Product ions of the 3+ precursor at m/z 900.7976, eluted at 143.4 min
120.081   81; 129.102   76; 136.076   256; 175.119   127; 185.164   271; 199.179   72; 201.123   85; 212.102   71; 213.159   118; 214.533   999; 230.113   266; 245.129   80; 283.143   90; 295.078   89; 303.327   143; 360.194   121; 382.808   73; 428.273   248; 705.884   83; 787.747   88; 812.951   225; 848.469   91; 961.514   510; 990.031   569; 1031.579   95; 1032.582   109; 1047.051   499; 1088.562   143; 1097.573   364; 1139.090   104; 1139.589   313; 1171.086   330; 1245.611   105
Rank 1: VIM[+15.9949]M[+15.9949]TNGPDATIGEILEVNLERPR
Match confidence: 90%
Error: +3.2 ppm
Matched intensity: 51%
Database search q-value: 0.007
Neutral mass: 2699.371 Da
Residues whose order the peaks leave open: V1-I2, P8-E21, R22-P23
Fragment matches: 175.119 -> y1+, 185.164 -> a2+, 213.159 -> b2+, 295.078 -> internal M[+15.9949]M[+15.9949], 360.194 -> b3+, 428.273 -> y3+, 961.514 -> y17++, 990.031 -> y18++, 1047.051 -> y19++, 1088.562 -> y20-H2O++, 1097.573 -> y20++, 1139.090 -> y21-CH4SO++, 1171.086 -> y21++

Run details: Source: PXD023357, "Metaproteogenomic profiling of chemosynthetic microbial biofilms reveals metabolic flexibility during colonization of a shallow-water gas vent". The sample: organism: microbial mat metagenome (Epsilon- and Gammaproteobacteria); material: filamentous microbial biofilm; setting: shallow-water marine gas vent, about 3 m depth; extract: total protein, Laemmli buffer and urea, in-gel trypsin digest; method: label-free nanoLC-MS/MS, C18, Q Exactive HF, data-dependent acquisition. Cleavage enzyme: trypsin.